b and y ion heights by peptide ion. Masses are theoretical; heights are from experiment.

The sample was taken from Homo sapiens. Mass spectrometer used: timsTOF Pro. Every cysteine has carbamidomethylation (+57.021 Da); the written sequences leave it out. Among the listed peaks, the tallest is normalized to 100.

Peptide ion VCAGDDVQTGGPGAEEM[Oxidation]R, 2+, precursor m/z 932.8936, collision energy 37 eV
• 618.219; 59 = b6
• 805.351; 27 = y7
• 845.346; 100 = b8
• 919.394; 9 = y9
• 946.393; 33 = b9
• 1003.415; 55 = b10
• 1020.441; 93 = y10
• 1060.436; 30 = b11
• 1148.500; 49 = y11

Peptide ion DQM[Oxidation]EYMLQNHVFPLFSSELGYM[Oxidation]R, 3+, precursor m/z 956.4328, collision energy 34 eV
• 391.128; 17 = b3
• 485.218; 14 = y3
• 520.171; 30 = b4
• 542.239; 27 = y4
• 655.323; 48 = y5
• 658.321; 100 = y11^2+
• 683.234; 17 = b5
• 703.297; 36 = b11^2+
• 731.855; 3 = y12^2+
• 776.832; 28 = b12^2+
• 871.398; 19 = y7
• 927.359; 23 = b7
• 958.430; 20 = y8
• 998.950; 27 = b16^2+
• 1027.512; 30 = y17^2+
• 1174.564; 13 = y19^2+
• 1405.588; 9 = b11

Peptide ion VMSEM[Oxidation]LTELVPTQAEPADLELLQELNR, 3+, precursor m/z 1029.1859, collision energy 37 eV
• 402.246; 19 = y3
• 531.289; 99 = y4
• 659.347; 61 = y5
• 705.883; 87 = y12^2+
• 770.404; 57 = y13^2+
• 772.431; 58 = y6
• 808.358; 75 = b7
• 885.515; 20 = y7
• 920.476; 81 = y16^2+
• 937.401; 28 = b8
• 969.002; 100 = y17^2+
• 1014.558; 32 = y8
• 1018.537; 51 = y18^2+
• 1050.485; 8 = b9
• 1127.642; 97 = y9
• 1149.553; 53 = b10
• 1410.759; 30 = y12
• 1475.712; 8 = b13
• 1610.838; 9 = y14

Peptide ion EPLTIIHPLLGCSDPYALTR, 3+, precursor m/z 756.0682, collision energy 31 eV
• 276.167; 47 = y2
• 340.187; 37 = b3
• 360.706; 51 = y6^2+
• 389.251; 37 = y3
• 418.219; 29 = y7^2+
• 460.288; 21 = y4
• 461.735; 40 = y8^2+
• 507.803; 29 = b9^2+
• 541.750; 31 = y9^2+
• 564.345; 22 = b10^2+
• 570.261; 41 = y10^2+
• 592.856; 53 = b11^2+
• 623.351; 14 = y5
• 626.803; 40 = y11^2+
• 716.387; 4 = b13^2+
• 720.404; 100 = y6
• 731.872; 42 = y13^2+
• 773.900; 38 = b14^2+
• 800.401; 64 = y14^2+
• 804.461; 9 = b7
• 835.431; 24 = y7
• 856.943; 39 = y15^2+
• 901.514; 20 = b8
• 913.485; 35 = y16^2+
• 922.463; 8 = y8
• 964.009; 71 = y17^2+
• 1020.551; 32 = y18^2+
• 1082.494; 32 = y9
• 1127.682; 15 = b10
• 1139.515; 45 = y10

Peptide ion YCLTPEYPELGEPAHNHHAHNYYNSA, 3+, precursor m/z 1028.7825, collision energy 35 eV
• 324.101; 11 = b2
• 437.185; 100 = b3
• 538.233; 24 = b4
• 927.392; 95 = b7
• 1024.444; 9 = b8
• 1076.454; 30 = y9
• 1079.478; 60 = y19^2+
• 1161.010; 99 = y20^2+
• 1274.057; 58 = y22^2+

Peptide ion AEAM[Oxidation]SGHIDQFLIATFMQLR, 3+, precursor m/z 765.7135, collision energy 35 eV
• 416.262; 17 = y3
• 528.724; 29 = b10^2+
• 547.302; 21 = y4
• 602.259; 50 = b11^2+
• 620.350; 31 = y10^2+
• 658.801; 49 = b12^2+
• 694.370; 29 = y5
• 715.343; 24 = b13^2+
• 750.861; 58 = b14^2+
• 795.418; 17 = y6
• 798.434; 29 = y13^2+
• 801.385; 22 = b15^2+
• 813.356; 37 = b8
• 866.455; 100 = y7
• 928.383; 19 = b9
• 940.440; 20 = b17^2+
• 979.539; 48 = y8
• 1056.442; 20 = b10
• 1092.623; 23 = y9
• 1203.510; 32 = b11

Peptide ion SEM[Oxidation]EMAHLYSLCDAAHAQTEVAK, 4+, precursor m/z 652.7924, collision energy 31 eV
• 317.218; 42 = y3
• 416.652; 40 = b7^2+
• 442.235; 74 = y8^2+
• 477.754; 72 = y9^2+
• 513.272; 43 = y10^2+
• 547.309; 35 = y5
• 570.786; 45 = y11^2+
• 624.200; 31 = b5
• 650.801; 62 = y12^2+
• 675.367; 41 = y6
• 695.237; 23 = b6
• 707.343; 67 = y13^2+
• 746.404; 42 = y7
• 750.859; 100 = y14^2+
• 832.296; 27 = b7
• 832.391; 69 = y15^2+
• 883.463; 40 = y8
• 888.933; 64 = y16^2+
• 945.380; 8 = b8
• 954.500; 18 = y9
• 957.462; 67 = y17^2+
• 1025.537; 29 = y10
• 1058.501; 27 = y19^2+
• 1146.472; 36 = b20^2+

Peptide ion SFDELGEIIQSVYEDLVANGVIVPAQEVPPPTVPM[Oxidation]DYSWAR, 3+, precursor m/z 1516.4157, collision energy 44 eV
• 592.261; 5 = b5
• 766.864; 100 = y13^2+
• 891.409; 17 = b8
• 1004.494; 27 = b9
• 1028.994; 32 = y18^2+
• 1041.446; 13 = y8
• 1241.562; 30 = y10
• 1305.655; 20 = y24^2+
• 1355.189; 10 = y25^2+

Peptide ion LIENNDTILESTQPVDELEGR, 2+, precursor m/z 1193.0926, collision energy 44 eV
• 356.218; 50 = b3
• 361.183; 91 = y3
• 474.267; 100 = y4
• 584.304; 43 = b5
• 699.331; 52 = b6
• 718.337; 77 = y6
• 800.378; 71 = b7
• 913.463; 92 = b8
• 914.458; 76 = y8
• 1026.547; 85 = b9
• 1042.516; 50 = y9
• 1242.621; 74 = b11
• 1471.728; 52 = b13

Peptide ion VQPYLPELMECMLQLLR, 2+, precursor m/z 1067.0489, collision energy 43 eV
• 228.134; 27 = b2
• 288.203; 7 = y2
• 325.187; 7 = b3
• 401.287; 16 = y3
• 488.250; 23 = b4
• 529.346; 17 = y4
• 601.334; 100 = b5
• 642.430; 13 = y5
• 698.387; 8 = b6
• 773.470; 14 = y6
• 827.430; 10 = b7
• 933.501; 5 = y7
• 940.514; 15 = b8
• 1062.543; 13 = y8
• 1071.554; 22 = b9
• 1193.584; 20 = y9
• 1435.711; 8 = y11
• 1532.763; 11 = y12

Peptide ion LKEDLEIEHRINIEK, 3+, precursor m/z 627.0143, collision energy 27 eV
• 371.229; 52 = b3
• 386.737; 51 = y6^2+
• 554.288; 68 = b9^2+
• 616.366; 22 = y5
• 632.338; 100 = b10^2+
• 728.383; 45 = b6
• 772.468; 55 = y6
• 841.467; 11 = b7
• 883.476; 54 = y14^2+
• 1107.568; 19 = b9

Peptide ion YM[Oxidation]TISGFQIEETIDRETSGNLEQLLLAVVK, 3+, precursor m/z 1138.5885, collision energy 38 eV
• 311.106; 91 = b2
• 345.250; 100 = y3
• 412.154; 64 = b3
• 416.287; 67 = y4
• 525.238; 96 = b4
• 529.371; 59 = y5
• 612.270; 66 = b5
• 642.455; 35 = y6
• 669.291; 58 = b6
• 816.360; 42 = b7
• 900.927; 74 = b15^2+
• 943.023; 100 = y17^2+
• 944.418; 65 = b8
• 965.449; 84 = b16^2+
• 1057.502; 41 = b9
• 1125.724; 27 = y10
• 1145.021; 8 = b20^2+
• 1179.132; 25 = y21^2+
• 1383.821; 32 = y13

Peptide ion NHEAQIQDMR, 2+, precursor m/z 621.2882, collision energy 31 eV
• 252.109; 78 = b2
• 306.159; 58 = y2
• 381.152; 100 = b3
• 452.189; 97 = b4
• 549.245; 13 = y4
• 580.247; 21 = b5
• 662.329; 60 = y5
• 693.331; 38 = b6
• 790.388; 25 = y6
• 861.425; 23 = y7
• 936.417; 42 = b8
• 990.467; 43 = y8

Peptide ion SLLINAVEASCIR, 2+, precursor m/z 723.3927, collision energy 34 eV
• 201.123; 100 = b2
• 314.207; 42 = b3
• 427.292; 46 = b4
• 535.266; 33 = y4
• 541.334; 50 = b5
• 606.303; 58 = y5
• 612.372; 55 = b6
• 711.440; 66 = b7
• 735.345; 88 = y6
• 834.414; 22 = y7
• 905.451; 32 = y8
• 911.520; 29 = b9
• 1019.494; 22 = y9
• 1132.578; 11 = y10
• 1245.662; 26 = y11